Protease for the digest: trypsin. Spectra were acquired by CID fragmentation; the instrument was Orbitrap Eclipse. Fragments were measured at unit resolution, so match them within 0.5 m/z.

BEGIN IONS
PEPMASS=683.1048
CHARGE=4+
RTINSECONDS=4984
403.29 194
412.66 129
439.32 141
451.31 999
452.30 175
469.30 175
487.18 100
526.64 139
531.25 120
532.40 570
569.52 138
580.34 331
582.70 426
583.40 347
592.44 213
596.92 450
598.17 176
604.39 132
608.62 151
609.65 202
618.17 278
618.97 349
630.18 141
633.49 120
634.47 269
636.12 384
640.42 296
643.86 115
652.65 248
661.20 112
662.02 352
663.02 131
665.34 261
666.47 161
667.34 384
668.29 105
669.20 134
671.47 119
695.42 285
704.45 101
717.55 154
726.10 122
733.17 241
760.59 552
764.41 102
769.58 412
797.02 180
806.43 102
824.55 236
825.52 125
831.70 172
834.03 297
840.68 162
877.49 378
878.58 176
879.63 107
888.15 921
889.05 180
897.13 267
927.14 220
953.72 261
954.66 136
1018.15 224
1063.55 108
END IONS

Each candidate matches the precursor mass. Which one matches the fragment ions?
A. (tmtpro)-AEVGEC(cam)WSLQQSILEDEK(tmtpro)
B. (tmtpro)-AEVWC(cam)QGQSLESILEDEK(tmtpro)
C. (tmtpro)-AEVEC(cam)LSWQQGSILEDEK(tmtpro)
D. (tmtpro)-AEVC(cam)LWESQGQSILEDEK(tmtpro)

(D)
The matched b and y ions number 12 for A, 10 for B, 13 for C and 17 for D.

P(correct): 99%
Ions assigned:
y1: 451.31
y2: 580.34
y3: 695.42
y4: 824.55
y7 2+: 569.52
y8 2+: 633.49
y9 2+: 662.02
y10 2+: 726.10
y11 2+: 769.58
y12 2+: 834.03
y13 2+: 927.14
b3: 604.39
b4: 764.41
b5: 877.49
b9 2+: 704.45
b10 2+: 733.17
b11 2+: 797.02
b12 2+: 840.68
b13 2+: 897.13
b14 2+: 953.72
b15 2+: 1018.15
y4-H2O: 806.43
b13-H2O 2+: 888.15
b6 or y15 2+: 1063.55
y1 iso1: 452.30
y4 iso1: 825.52
b5 iso1: 878.58